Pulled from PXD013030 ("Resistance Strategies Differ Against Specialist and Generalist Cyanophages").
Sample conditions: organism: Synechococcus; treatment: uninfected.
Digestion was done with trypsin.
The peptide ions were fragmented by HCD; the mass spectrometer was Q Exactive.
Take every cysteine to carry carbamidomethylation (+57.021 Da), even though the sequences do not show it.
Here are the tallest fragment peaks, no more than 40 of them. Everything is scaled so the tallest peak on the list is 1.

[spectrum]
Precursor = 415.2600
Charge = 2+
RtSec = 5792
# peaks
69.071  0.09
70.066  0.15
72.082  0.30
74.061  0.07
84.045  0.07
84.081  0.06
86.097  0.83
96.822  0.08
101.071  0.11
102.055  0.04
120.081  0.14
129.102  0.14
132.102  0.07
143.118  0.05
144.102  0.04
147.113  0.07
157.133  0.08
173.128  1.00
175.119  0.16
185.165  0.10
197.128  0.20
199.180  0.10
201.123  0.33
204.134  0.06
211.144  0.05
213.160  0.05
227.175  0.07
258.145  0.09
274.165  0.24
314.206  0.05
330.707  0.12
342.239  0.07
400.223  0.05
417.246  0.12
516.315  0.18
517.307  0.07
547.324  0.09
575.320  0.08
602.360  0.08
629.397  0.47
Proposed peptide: TVLVLER
Estimated confidence: probable, 95%
Modified residues: none
Mass error: -1.8 ppm
Explained intensity: 62%
Precursor neutral mass: 828.505 Da
Ion assignments:
ion	m/z
immonium V	72.082
a1+	74.061
immonium E-H2O	84.045
immonium L/I	86.097
immonium E	102.055
a2+	173.128
y1+	175.119
internal-VL-CO	185.165
b2+	201.123
internal-VL	213.160
b3+	314.206
y3-NH3+	400.223
y3+	417.246
y4+	516.315
y5+	629.397